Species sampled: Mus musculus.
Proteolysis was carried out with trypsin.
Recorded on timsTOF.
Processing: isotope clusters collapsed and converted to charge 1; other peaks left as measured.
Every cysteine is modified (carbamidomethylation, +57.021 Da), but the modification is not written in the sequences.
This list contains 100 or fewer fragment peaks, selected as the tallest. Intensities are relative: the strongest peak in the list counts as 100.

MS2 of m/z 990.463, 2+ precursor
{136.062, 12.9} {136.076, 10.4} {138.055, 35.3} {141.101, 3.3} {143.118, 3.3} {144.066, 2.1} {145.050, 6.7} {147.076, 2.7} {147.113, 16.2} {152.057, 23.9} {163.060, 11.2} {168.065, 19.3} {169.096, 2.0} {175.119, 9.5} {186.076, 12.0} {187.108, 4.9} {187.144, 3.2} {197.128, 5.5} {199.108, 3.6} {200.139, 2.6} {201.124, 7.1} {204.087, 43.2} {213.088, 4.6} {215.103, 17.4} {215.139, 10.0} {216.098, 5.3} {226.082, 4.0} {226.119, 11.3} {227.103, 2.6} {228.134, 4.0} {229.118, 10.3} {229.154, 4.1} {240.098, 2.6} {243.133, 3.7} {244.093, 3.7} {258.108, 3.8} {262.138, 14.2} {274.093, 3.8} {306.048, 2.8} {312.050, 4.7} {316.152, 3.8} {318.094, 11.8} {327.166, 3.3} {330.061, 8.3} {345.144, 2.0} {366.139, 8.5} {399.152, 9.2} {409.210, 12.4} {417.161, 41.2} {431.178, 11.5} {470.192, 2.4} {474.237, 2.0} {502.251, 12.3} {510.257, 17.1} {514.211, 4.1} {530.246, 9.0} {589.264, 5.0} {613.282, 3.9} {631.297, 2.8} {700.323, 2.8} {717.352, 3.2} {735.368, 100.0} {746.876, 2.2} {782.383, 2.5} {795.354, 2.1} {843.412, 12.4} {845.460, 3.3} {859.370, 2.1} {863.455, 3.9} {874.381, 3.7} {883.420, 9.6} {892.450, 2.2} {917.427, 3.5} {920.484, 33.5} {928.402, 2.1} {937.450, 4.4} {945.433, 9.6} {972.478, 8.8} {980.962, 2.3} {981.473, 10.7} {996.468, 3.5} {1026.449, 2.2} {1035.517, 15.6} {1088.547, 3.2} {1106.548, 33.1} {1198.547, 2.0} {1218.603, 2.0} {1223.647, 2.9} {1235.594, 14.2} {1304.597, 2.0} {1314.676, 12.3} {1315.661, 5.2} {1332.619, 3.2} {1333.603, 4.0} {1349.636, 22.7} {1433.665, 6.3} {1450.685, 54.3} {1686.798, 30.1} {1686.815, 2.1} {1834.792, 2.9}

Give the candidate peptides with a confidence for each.
VDSDITNEADGKPQTFDK
P(correct): 99%

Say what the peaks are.
| m/z | ion |
|---|---|
| 147.113 | y1 |
| 187.108 | a2 |
| 187.144 | internal-IT-28 |
| 197.128 | internal-IT-18 |
| 201.124 | internal-DI-28 |
| 215.103 | b2 |
| 215.139 | internal-IT |
| 216.098 | internal-TN |
| 226.082 | internal-NE-18 |
| 226.119 | internal-PQ |
| 229.118 | internal-DI |
| 244.093 | internal-NE |
| 262.138 | y2 |
| 316.152 | internal-SDI |
| 318.094 | internal-DSD |
| 327.166 | internal-PQT |
| 345.144 | internal-TNE |
| 399.152 | b4-18 |
| 409.210 | y3 |
| 417.161 | b4 |
| 431.178 | internal-DSDI |
| 474.237 | internal-PQTF |
| 502.251 | a5 |
| 510.257 | y4 |
| 530.246 | b5 |
| 589.264 | internal-PQTFD |
| 613.282 | b6-18 |
| 631.297 | b6 |
| 717.352 | y6-18 |
| 735.368 | y6 |
| 782.383 | y14^2 |
| 845.460 | y7-18 |
| 863.455 | y7 |
| 874.381 | b8 |
| 883.420 | y16^2 |
| 920.484 | y8 |
| 928.402 | b9-17 |
| 981.473 | precursor-18^2 |
| 1035.517 | y9 |
| 1088.547 | y10-18 |
| 1106.548 | y10 |
| 1235.594 | y11 |
| 1332.619 | y12-17 |
| 1349.636 | y12 |
| 1433.665 | y13-17 |
| 1450.685 | y13 |

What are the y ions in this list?
y1, y2, y3, y4, y6, y7, y8, y9, y10, y11, y12, y13, y14 and y16.